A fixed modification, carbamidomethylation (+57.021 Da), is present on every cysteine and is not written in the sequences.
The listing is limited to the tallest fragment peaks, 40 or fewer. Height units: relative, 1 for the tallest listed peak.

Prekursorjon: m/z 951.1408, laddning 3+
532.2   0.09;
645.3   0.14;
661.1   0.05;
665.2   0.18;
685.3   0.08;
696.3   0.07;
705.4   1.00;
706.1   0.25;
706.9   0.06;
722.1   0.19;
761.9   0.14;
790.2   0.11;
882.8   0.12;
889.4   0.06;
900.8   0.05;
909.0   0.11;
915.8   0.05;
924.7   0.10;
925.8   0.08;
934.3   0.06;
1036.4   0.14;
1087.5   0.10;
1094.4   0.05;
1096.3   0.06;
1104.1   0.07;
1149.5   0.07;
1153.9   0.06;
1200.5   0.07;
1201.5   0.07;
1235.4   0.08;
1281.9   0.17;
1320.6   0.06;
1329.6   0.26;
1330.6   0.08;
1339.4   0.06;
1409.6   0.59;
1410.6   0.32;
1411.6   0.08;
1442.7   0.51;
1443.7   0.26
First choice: VIDFAVQNAEIEIPYLM(+15.99)VEEELDR, very high, 99%
Mods: oxidation on M17
Molecular formula: C127H199N29O43S
Calculated monoisotopic mass: 2850.3997 Da
Matched intensity: 76%
Protein: Trigger factor (tig, A0ABT5UNS9)
Position in protein: 291-314
Taxon: Eubacterium limosum
Neutral mass: 2850.401 Da
Stretches of unproven order: V1-I2, D3-V6, Q7-E10, P14-Y15, E21-L22, D23-R24
Explained peaks:
532.2   0.09 <y4+>;
645.3   0.14 <b6+>;
661.1   0.05 <?>;
665.2   0.18 <b12++>;
685.3   0.08 <?>;
696.3   0.07 <?>;
705.4   1.00 <y11++>;
706.1   0.25 <?>;
706.9   0.06 <?>;
722.1   0.19 <b13++>;
761.9   0.14 <?>;
790.2   0.11 <y6+>;
882.8   0.12 <y14++>;
889.4   0.06 <y7+>;
900.8   0.05 <?>;
909.0   0.11 <b16++>;
915.8   0.05 <?>;
924.7   0.10 <?>;
925.8   0.08 <?>;
934.3   0.06 <?>;
1036.4   0.14 <y8+>;
1087.5   0.10 <b10+>;
1094.4   0.05 <?>;
1096.3   0.06 <?>;
1104.1   0.07 <y18++>;
1149.5   0.07 <y9+>;
1153.9   0.06 <?>;
1200.5   0.07 <b11+>;
1201.5   0.07 <?>;
1235.4   0.08 <?>;
1281.9   0.17 <b22++>;
1320.6   0.06 <y22++>;
1329.6   0.26 <b12+>;
1330.6   0.08 <b12+ isotope>;
1339.4   0.06 <?>;
1409.6   0.59 <y11+>;
1410.6   0.32 <y11+ isotope>;
1411.6   0.08 <?>;
1442.7   0.51 <b13+>;
1443.7   0.26 <b13+ isotope>

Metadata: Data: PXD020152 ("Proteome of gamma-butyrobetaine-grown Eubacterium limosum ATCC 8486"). This sample is of Eubacterium limosum origin. Conditions of this sample: strain: ATCC 8486; genome: CP019962.1; material: cells; treatment: gamma-butyrobetaine as growth substrate; dose: 50 mM; medium: defined anaerobic low salt medium. The digestion used trypsin. Acquisition was done on Orbitrap Fusion. The fragment scans are low resolution (about ±0.5 m/z).